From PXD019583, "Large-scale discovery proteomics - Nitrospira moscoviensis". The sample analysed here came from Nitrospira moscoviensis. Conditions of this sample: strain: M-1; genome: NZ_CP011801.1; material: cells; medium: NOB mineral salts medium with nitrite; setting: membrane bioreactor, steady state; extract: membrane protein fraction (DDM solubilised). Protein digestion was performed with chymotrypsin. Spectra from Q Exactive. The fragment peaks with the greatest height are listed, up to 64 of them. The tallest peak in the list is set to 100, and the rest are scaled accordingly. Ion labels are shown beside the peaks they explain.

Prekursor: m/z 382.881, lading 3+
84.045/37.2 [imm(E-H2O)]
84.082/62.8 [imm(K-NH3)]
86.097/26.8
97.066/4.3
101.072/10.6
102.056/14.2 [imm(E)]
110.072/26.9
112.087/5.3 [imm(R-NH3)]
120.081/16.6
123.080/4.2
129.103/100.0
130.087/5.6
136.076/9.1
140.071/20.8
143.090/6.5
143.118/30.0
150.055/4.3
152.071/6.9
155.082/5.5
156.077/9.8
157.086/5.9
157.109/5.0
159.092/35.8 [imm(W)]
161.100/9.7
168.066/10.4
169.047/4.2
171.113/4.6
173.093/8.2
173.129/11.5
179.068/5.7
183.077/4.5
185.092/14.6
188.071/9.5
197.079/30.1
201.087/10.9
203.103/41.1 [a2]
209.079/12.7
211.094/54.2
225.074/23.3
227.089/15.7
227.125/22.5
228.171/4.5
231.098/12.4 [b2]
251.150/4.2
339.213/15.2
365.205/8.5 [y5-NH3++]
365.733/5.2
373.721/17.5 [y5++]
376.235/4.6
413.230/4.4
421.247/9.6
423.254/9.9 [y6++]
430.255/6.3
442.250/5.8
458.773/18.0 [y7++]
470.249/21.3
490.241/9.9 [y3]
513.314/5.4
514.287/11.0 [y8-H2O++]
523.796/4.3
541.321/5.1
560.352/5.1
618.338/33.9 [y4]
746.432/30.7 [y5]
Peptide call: TEAVKKREW, 99%
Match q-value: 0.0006; Measured neutral mass: 1145.621 Da